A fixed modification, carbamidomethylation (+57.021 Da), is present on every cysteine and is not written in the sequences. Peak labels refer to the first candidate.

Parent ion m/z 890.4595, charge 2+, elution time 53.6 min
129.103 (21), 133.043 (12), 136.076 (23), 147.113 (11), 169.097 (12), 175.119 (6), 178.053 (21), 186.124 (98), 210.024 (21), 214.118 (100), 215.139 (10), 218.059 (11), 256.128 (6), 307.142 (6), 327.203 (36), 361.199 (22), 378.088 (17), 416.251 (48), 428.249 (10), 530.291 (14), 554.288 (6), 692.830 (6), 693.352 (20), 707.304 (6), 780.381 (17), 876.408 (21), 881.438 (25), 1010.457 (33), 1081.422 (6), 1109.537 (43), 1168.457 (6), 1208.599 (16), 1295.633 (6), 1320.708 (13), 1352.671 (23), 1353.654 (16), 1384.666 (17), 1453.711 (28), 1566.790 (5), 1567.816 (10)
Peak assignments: 147.113 y1 +K; 416.251 y4 +PTA; 530.291 y5 +N; 693.352 y6 +Y; 780.381 y7 +S; 881.438 y8 +T; 1109.537 y10 +VE; 1208.599 y11 +V; 1295.633 y12 +S; 1352.671 y13 +G; 1453.711 y14 +T; 1566.790 y15 +I; 214.118 b2 +NV; 327.203 b3 +I; 428.249 b4 +T; 129.103 y1-H2O; 554.288 b6-H2O; 186.124 a2; 215.139 internal-IT; 136.076 immonium Y
First choice: NVITGSVVETSYNPTAK
Estimated confidence: 0.99
PTMs: none
Formula: C77H126N20O28
Calculated mass: 1778.9050 Da
Precursor error: -0.3 ppm
Intensity explained: 68%
Order not shown by the fragments: N1-V2, V8-E9, P14-A16

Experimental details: The study compares short-read, long-read and hybrid metagenomic assemblies for gene and protein prediction. For one human fecal sample from a healthy volunteer, metatranscriptomic and metaproteomic data were used to check the metagenome-based protein predictions. The single metaproteomic run is searched against the predicted protein databases. Cleavage enzyme: trypsin. Spectra from Q Exactive HF.